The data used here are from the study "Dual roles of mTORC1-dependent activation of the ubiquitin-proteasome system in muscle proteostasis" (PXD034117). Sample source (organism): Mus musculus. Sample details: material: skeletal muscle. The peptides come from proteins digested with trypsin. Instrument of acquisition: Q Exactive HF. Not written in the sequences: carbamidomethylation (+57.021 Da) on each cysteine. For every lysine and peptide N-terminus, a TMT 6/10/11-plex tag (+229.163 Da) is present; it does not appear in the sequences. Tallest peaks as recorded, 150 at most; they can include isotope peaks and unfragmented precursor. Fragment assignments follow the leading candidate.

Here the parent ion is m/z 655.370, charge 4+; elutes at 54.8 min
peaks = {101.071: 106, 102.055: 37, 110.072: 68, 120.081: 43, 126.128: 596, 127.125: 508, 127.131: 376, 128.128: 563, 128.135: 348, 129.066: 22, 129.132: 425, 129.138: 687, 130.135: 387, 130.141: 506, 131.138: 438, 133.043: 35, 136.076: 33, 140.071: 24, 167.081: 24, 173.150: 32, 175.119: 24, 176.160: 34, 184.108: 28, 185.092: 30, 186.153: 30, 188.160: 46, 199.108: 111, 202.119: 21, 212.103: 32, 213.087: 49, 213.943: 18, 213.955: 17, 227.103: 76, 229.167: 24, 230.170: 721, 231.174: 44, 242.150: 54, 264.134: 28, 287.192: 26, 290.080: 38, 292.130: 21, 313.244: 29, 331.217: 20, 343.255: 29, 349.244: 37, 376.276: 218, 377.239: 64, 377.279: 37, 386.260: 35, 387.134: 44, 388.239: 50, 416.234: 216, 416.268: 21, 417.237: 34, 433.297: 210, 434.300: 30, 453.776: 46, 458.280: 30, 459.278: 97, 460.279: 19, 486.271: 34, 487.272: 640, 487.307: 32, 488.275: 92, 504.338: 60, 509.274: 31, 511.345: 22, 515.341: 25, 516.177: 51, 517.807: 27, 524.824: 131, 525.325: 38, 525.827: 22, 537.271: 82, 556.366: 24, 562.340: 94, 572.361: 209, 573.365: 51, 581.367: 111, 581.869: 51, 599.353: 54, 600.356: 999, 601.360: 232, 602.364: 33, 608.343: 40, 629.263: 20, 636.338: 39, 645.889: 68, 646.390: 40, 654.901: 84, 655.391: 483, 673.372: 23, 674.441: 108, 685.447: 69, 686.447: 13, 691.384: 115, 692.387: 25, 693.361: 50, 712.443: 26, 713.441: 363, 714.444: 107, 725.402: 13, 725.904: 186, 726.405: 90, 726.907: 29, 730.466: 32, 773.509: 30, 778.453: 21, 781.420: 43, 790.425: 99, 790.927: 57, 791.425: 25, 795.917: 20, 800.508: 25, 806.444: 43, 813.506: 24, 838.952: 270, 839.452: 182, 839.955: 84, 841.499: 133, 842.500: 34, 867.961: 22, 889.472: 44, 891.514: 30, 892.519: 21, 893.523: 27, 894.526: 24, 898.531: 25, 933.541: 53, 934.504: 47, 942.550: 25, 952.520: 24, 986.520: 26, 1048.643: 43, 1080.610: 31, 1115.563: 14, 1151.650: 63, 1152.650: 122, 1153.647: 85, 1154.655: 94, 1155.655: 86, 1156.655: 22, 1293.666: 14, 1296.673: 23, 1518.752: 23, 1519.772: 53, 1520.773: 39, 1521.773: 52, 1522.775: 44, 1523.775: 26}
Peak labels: 376.276 is y1 +K, 433.297 is y2 +G, 562.340 is y3 +E, 691.384 is y4 +E, 1048.643 is y5 +K, 524.824 is y5++, 581.367 is y6++ +I, 645.889 is y7++ +E, 725.904 is y8++ +C, 790.425 is y9++ +E, 838.952 is y10++ +P, 889.472 is y11++ +T, 287.192 is b1 +G, 416.234 is b2 +E, 487.272 is b3 +A, 600.356 is b4 +L, 713.441 is b5 +L, 841.499 is b6 +Q, 942.550 is b7 +T, 416.268 is y2-NH3, 673.372 is y4-H2O, 572.361 is y6-H2O++, 781.420 is y9-H2O++, 388.239 is a2, 459.278 is a3, 685.447 is a5, 813.506 is a6, 199.108 is internal TP, 227.103 is internal PE, 242.150 is internal LQ, 290.080 is internal EC, 387.134 is internal PEC, 487.307 is internal KE, 516.177 is internal PECE, 629.263 is internal PECEI, 986.520 is internal PECEIK, 101.071 is Q immonium, 102.055 is E immonium, 133.043 is C(cam) immonium, 230.170 is whole tag, 126.128 is reporter, 127.125 is reporter, 127.131 is reporter, 128.128 is reporter, 128.135 is reporter, 129.132 is reporter, 129.138 is reporter, 130.135 is reporter, 130.141 is reporter, 131.138 is reporter, 231.174 is whole tag M+1, 377.279 is y1 M+1, 417.237 is b2 M+1, 434.300 is y2 M+1, 460.279 is a3 M+1, 488.275 is b3 M+1, 525.325 is y5++ M+1, 525.827 is y5++ M+2, 581.869 is y6++ M+1, 601.360 is b4 M+1, 602.364 is b4 M+2, 646.390 is y7++ M+1, 686.447 is a5 M+1, 692.387 is y4 M+1, 714.444 is b5 M+1, 726.405 is y8++ M+1, 726.907 is y8++ M+2, 790.927 is y9++ M+1, 791.425 is y9++ M+2, 839.452 is y10++ M+1, 839.955 is y10++ M+2, 842.500 is b6 M+1
Possible sequences: {"GEALLQTPECEIKEEGK": 0.90}
Calculated mass: 2617.4242 Da | Backbone bonds with an ion: 16 of 16 | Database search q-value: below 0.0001 | Species: Mus musculus | Precursor neutral mass: 2617.451 Da